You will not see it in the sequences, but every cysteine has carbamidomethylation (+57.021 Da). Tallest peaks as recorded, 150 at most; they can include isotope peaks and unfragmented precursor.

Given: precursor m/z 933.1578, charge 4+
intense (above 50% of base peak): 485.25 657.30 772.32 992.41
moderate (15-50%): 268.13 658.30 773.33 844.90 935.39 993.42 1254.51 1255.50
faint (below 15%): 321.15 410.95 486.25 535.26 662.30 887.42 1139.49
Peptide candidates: no reliable match
Precursor neutral mass: 3728.602 Da

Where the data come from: Derived from Homo sapiens. Sample conditions: material: skin, forearm (sun-exposed); extract: insoluble ECM fraction (CNBr digest). Proteolytic enzyme: trypsin. Measured on LTQ Orbitrap Velos.